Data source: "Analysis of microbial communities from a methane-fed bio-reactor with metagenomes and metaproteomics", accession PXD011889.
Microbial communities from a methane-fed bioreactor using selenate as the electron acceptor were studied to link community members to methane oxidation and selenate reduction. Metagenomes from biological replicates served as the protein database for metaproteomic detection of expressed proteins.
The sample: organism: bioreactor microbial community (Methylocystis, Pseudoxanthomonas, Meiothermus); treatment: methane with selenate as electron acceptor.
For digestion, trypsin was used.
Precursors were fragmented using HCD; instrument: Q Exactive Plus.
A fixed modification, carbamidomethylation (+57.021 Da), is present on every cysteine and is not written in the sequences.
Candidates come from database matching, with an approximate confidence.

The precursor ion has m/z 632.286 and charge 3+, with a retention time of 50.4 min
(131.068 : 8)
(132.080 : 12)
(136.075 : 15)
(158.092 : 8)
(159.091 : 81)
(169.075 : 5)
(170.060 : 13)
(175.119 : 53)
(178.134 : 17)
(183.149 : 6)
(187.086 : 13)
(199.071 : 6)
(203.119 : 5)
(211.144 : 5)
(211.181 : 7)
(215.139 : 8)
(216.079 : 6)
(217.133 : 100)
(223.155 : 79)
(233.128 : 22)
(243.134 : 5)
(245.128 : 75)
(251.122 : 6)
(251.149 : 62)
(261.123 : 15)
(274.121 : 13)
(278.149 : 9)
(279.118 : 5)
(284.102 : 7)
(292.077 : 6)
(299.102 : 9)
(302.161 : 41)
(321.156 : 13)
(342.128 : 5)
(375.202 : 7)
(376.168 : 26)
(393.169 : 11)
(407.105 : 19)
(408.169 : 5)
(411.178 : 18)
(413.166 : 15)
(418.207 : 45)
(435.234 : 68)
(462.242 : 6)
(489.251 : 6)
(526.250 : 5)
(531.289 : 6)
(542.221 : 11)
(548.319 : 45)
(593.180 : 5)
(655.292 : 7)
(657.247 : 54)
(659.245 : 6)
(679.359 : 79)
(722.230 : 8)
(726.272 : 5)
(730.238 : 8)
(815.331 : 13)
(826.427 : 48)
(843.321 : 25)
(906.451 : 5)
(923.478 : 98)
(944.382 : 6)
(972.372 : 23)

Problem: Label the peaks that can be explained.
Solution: 175.119 (y1); 435.234 (y3); 548.319 (y4); 679.359 (y5); 826.427 (y6); 923.478 (y7); 462.242 (y7^2); 251.149 (b2); 411.178 (b3); 542.221 (b4); 657.247 (b5); 843.321 (b6); 972.372 (b7); 158.092 (y1-17); 321.156 (y2-17); 418.207 (y3-17); 531.289 (y4-17); 906.451 (y7-17); 393.169 (b3-18); 413.166 (b6-18^2); 223.155 (a2); 815.331 (a6); 183.149 (internal LP-28); 211.144 (internal LP); 217.133 (internal PF-28); 233.128 (internal PY-28); 245.128 (internal PF); 251.122 (internal FM-28); 261.123 (internal PY); 274.121 (internal IC); 279.118 (internal FM); 292.077 (internal CM); 376.168 (internal PFM); 407.105 (internal CMD); 489.251 (internal PFML); 593.180 (internal CMDW); 136.075 (immonium Y); 159.091 (immonium W)

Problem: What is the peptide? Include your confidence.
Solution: HICMDWEPFMLPYR (confident)

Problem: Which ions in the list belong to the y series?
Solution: y1, y3, y4, y5, y6 and y7.

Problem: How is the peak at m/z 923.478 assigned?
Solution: The ion observed at m/z 923.478 is y7. It represents the last 7 residues (PFMLPYR), charge 1+.

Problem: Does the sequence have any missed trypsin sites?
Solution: It has none.

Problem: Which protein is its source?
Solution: Methanol dehydrogenase (LMG27198_46080, A0A9W6LUK1, Methylocystis echinoides), residues 440 to 453; it is shared, with other genes numbering 2.